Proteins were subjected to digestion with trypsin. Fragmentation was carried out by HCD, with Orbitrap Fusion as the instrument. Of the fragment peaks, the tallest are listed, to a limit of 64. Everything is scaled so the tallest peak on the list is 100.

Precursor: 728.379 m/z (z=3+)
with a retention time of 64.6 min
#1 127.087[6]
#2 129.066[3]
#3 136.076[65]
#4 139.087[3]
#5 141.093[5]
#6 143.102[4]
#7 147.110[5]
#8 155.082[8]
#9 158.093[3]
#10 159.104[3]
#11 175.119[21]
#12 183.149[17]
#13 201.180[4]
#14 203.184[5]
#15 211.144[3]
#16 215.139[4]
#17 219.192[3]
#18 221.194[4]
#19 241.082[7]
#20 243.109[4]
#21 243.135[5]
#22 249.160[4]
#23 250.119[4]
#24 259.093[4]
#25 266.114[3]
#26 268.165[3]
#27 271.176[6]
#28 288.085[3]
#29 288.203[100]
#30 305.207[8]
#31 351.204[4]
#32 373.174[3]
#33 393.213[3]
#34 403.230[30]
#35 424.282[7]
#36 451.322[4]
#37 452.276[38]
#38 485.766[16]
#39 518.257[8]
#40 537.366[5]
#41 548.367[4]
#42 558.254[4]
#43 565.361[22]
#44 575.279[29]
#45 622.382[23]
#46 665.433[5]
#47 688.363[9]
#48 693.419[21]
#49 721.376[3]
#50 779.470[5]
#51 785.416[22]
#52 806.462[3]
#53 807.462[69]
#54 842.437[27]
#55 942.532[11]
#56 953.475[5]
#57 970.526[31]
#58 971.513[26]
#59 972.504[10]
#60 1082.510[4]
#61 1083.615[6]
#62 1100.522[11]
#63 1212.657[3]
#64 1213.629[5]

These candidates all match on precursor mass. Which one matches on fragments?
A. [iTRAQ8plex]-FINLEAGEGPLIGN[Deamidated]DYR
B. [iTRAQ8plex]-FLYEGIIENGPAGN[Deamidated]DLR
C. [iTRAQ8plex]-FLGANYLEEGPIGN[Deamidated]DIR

Final answer: C, [iTRAQ8plex]-FLGANYLEEGPIGN[Deamidated]DIR. Counting the matched b and y ions gives 3 for A, 7 for B and 18 for C.

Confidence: firm
Peak assignments: 288.203 = y_2; 807.462 = b_5; 136.076 = Y immonium; 452.276 = b_1; 970.526 = b_6; 403.230 = y_3; 575.279 = y_5; 842.437 = y_8; 622.382 = b_3; 785.416 = y_7; 565.361 = b_2; 175.119 = y_1; 693.419 = b_4; 183.149 = int PI-CO; 942.532 = a_6; 1100.522 = y_10; 688.363 = y_6; 155.082 = int GP; 518.257 = y_4; 424.282 = a_1; 241.082 = int EE-H2O; 127.087 = int GP-CO; 1083.615 = b_7; 271.176 = y_2-NH3; 243.135 = int LE; 953.475 = y_9-H2O; 537.366 = a_2; 779.470 = a_5; 665.433 = a_4; 215.139 = int LE-CO; 1082.510 = y_10-H2O; 558.254 = y_5-NH3; 243.109 = int GAN; 259.093 = int EE; 393.213 = y_7 2+; 158.093 = y_1-NH3; 211.144 = int PI; 1212.657 = b_8; 129.066 = int GA; 288.085 = int GN[Deamidated]D; 268.165 = int GPI